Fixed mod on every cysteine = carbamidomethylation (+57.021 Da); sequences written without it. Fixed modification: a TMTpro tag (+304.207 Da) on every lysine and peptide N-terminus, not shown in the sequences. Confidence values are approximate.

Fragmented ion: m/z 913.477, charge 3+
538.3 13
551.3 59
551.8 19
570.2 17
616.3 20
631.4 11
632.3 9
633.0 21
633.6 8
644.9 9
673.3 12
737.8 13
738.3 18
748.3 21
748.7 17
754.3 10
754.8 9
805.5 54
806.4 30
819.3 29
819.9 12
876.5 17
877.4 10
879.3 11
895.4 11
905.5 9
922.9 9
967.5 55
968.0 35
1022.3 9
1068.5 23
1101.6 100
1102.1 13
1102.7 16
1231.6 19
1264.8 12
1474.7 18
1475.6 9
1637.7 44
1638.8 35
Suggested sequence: SDADLVYYGGEYPQAGPLSK
Confidence: 99%
PTMs: only the fixed ones | Formula: C112[13C]14H190N24[15N]4O39 | Calculated mass: 2737.4096 Da | Taxon: Streptomyces formicae | Measured neutral mass: 2737.409 Da | Peptide ends: one end was not made by the enzyme | Residues the ladder does not order: S1-V6, P13-Q14, G16-L18, S19-K20
Matched peaks: 538.3 [y2], 551.3 [y8(2+)], 616.3 [b8(2+)], 633.0 [y9(2+)], 644.9 [b9(2+)], 673.3 [b10(2+)], 738.3 [b11(2+)], 754.3 [y12(2+)], 805.5 [y5], 819.3 [b12(2+)], 876.5 [y6], 877.4 [y6 iso1], 905.5 [b6], 922.9 [b14-H2O(2+)], 967.5 [b15(2+) or y15(2+)], 1068.5 [b7], 1101.6 [y8], 1231.6 [b8], 1264.8 [y9], 1474.7 [b11], 1475.6 [b11 iso1], 1637.7 [b12], 1638.8 [b12 iso1]

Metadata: Species: Streptomyces formicae. Sample conditions: material: whole-cell biomass; medium: SFM agar; time: 5 days growth. Proteins were cut into peptides with trypsin. Spectra were recorded on Orbitrap Eclipse using CID fragmentation. MS2 resolution: low (0.5 m/z tolerance).